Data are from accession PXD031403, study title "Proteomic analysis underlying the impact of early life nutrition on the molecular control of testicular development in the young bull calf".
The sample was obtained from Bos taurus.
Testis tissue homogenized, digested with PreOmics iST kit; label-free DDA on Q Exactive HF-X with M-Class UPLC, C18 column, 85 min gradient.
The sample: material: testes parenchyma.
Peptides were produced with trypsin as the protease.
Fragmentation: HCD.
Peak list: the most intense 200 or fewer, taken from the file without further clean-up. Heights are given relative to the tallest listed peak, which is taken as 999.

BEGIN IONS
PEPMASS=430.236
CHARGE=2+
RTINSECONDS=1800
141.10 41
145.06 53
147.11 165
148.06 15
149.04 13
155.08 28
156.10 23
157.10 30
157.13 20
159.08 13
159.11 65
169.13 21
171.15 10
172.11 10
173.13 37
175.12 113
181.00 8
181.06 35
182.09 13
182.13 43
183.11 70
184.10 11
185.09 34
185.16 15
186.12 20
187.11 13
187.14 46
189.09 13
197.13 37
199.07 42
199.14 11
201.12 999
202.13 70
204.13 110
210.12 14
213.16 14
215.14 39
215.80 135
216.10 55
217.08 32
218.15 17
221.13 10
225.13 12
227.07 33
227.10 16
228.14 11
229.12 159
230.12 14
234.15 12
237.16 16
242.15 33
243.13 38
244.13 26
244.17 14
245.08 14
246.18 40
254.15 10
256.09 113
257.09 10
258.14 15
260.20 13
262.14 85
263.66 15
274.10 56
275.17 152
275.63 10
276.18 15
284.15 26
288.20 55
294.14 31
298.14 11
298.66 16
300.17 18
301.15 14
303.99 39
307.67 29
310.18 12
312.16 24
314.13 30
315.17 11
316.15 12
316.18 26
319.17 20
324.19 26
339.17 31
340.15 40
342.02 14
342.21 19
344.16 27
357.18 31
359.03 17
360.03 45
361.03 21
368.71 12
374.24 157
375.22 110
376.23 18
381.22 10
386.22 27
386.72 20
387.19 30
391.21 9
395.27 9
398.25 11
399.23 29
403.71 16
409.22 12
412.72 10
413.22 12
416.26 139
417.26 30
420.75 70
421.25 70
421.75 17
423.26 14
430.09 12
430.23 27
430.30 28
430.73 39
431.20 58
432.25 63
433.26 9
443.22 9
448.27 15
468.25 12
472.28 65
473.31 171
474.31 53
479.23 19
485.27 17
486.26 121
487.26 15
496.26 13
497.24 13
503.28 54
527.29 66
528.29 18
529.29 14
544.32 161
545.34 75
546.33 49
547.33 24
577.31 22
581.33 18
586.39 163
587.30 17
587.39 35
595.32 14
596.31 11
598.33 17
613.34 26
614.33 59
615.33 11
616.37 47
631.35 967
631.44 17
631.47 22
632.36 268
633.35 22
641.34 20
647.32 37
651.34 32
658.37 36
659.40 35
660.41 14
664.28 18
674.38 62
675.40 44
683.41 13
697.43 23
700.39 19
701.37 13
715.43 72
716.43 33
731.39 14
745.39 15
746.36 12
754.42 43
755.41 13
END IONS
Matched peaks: y1 175.12, a2 201.12, a2 M+1 202.13, int. SQ 216.10, b2 229.12, b2 M+1 230.12, int. QI 242.15, y2 288.20, b3-H2O 298.14, y5-NH3++ 307.67, y5++ 316.18, int. SQQ 344.16, y3-H2O 398.25, y3-NH3 399.23, y3 416.26, parent++ 430.23, y4-NH3 527.29, y4-NH3 M+1 528.29, y4 544.32, y5-H2O 613.34, y5-NH3 614.33, y5-NH3 M+1 615.33, y5 631.35, y5 M+1 632.36
Putative peptide: DLSQQIR (confidence 98%)
Elemental formula: C35H62N12O13
Calculated mass: 858.4559 Da
Explained intensity: 40%
Bond coverage: 5 of 6
Protein: Nucleoprotein TPR (TPR, A0AAA9T4R9)
Residues: 571-577
Precursor neutral mass: 858.457 Da
Probable second peptide in the scan: GSELVVAGK (2+), giving b2 145.06, y1 147.11, y2 204.13, b3 274.10, y3 275.17, y4 374.24, b4 387.19, y5 473.31, b5 486.26, y6 586.39, y7 715.43